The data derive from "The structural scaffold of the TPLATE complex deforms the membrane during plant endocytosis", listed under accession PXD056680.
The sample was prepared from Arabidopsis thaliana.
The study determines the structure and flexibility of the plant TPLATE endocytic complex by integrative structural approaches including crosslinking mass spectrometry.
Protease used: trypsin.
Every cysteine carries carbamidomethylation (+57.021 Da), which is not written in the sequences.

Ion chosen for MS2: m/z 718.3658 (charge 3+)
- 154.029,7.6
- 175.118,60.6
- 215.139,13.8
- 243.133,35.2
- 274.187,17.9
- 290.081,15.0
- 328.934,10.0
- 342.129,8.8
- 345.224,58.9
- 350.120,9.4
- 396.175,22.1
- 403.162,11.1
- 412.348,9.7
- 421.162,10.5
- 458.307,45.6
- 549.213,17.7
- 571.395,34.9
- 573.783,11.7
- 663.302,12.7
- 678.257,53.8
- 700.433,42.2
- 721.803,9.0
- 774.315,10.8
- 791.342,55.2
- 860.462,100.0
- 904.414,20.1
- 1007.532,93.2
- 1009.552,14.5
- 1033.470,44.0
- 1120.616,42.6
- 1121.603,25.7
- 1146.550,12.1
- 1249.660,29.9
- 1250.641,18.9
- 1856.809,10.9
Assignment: M[Oxidation]MAAQEILELFCELIAVR, 75%; or MM[Oxidation]AAQEILELFCELIAVR, 20%
The site of the modification is ambiguous.
Precursor neutral mass: 2152.076 Da
Annotation, assuming the first:
* 175.118 = y1
* 274.187 = y2
* 345.224 = y3
* 458.307 = y4
* 571.395 = y5
* 700.433 = y6
* 860.462 = y7
* 1007.532 = y8
* 1120.616 = y9
* 1249.660 = y10
* 350.120 = b3
* 549.213 = b5
* 678.257 = b6
* 791.342 = b7
* 1033.470 = b9
* 1146.550 = b10
* 774.315 = b7-17
* 215.139 = internal-EI-28
* 243.133 = internal-EI
* 290.081 = internal-CE
* 403.162 = internal-CEL